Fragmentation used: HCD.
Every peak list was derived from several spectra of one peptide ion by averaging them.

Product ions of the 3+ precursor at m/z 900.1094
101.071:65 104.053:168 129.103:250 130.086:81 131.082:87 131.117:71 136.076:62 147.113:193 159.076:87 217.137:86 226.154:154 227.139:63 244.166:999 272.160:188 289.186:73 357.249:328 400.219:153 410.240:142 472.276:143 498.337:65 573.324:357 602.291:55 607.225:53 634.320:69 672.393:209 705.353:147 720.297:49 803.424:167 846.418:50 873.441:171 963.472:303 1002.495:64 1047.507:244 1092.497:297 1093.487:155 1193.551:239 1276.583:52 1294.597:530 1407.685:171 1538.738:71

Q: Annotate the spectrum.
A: y1 +K (147.113), y2 +P (244.166), y3 +L (357.249), y4 +D (472.276), y5 +T (573.324), y6 +V (672.393), y7 +M (803.424), y9 +EC(+57.02) (1092.497), y10 +T (1193.551), y11 +T (1294.597), y12 +I (1407.685), b2 +SA (159.076), b3 +L (272.160), b4 +Q (400.219), b6 +YA (634.320), b7 +A (705.353), b11 (1047.507), y1-H2O (129.103), y1-NH3 (130.086), y2-H2O (226.154), y2-NH3 (227.139), y11-H2O (1276.583), a2 (131.082), immonium Q (101.071), immonium M (104.053), immonium Y (136.076), y9 isotope (1093.487)

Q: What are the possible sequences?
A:
1) SALQYAAS(+27.99)VAGLMITTEC(+57.02)MVTDLPK - 0.99

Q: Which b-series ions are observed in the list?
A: b2, b3, b4, b6, b7 and b11.

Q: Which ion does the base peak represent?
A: The peak at m/z 244.166 comes from y2, that is, the last 2 residues (PK), charge 1+.